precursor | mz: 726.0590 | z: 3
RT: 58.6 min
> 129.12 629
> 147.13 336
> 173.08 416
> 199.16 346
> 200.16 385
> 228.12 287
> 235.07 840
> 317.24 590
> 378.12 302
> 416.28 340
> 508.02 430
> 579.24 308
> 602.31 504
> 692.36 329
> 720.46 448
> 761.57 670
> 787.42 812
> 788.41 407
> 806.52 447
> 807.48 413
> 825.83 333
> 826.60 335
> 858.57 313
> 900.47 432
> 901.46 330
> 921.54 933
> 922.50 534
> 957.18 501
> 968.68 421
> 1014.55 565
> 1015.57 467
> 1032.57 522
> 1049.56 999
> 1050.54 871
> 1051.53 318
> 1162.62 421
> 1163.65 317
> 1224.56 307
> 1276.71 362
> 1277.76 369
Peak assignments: y1 +K (147.13) | y3 +GL (317.24) | y4 +V (416.28) | y6 +YL (692.36) | y7 +N (806.52) | y8 +D (921.54) | y9 +Q (1049.56) | y10 +I (1162.62) | y11 +N (1276.71) | b6 (602.31) | b8 +GQ (787.42) | b9 +I (900.47) | b10 +N (1014.55) | b10^2 (508.02) | y1-18 (129.12) | prec-18^3 (720.46) | b8 13C (788.41) | y8 13C (922.50) | y10 13C (1163.65)
Putative IDs:
  TKESGVGQINIQDNYLVGLK - 0.99
Modifications: none
Formula: C95H158N26O32
Monoisotopic mass: 2175.1535 Da
Precursor mass error: +0.7 ppm
Share of listed intensity explained: 52%
Backbone bonds with an ion: 11 of 19
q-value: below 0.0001
Order not shown by the fragments: T1-V6, G7-Q8, Y15-L16, G18-L19

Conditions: Sample organism: Mus musculus. The protease here was trypsin. MS/MS on Orbitrap Fusion, fragmentation by HCD. MS2 resolution: low (0.5 m/z tolerance).